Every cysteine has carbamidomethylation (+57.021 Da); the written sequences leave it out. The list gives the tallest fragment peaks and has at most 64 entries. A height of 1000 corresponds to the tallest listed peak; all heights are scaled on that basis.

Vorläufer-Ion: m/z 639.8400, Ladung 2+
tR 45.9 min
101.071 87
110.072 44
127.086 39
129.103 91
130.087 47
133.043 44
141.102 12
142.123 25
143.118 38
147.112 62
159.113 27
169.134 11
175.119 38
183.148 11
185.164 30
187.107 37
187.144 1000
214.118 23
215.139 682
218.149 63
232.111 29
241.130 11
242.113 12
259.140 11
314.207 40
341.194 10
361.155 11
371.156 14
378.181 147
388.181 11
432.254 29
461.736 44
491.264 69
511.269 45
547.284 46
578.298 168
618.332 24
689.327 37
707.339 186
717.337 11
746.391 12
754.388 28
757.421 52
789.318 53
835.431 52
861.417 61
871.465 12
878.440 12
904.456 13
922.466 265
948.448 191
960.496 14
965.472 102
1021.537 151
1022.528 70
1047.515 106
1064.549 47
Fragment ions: 129.103 y1-H2O+; 130.087 y1-NH3+; 133.043 C(cam) immonium; 147.112 y1+; 159.113 int(VS-CO); 187.107 int(VS); 187.144 a2+; 215.139 b2+; 218.149 y2+; 241.130 int(SK[+43.0058]-H2O); 259.140 int(SK[+43.0058]); 314.207 b3+; 361.155 y3-NH3+; 378.181 y3+; 388.181 int(SK[+43.0058]E); 491.264 y4+; 578.298 y5+; 689.327 y6-H2O+; 707.339 y6+; 861.417 y7-NH3+; 878.440 y7+; 948.448 y8-NH3+; 965.472 y8+; 1047.515 y9-NH3+; 1064.549 y9+
Proposed peptide: TLVSK[+43.0058]ESLCAK, probability 0.75; [+43.0058]-TLVSKESLCAK, probability 0.15
Too few site-determining ions to place the modification firmly.

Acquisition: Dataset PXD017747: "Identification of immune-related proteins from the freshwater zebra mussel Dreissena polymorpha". Sample organism: Dreissena polymorpha. Peptides were generated by digestion with trypsin. What were the spectra measured on? Q Exactive HF.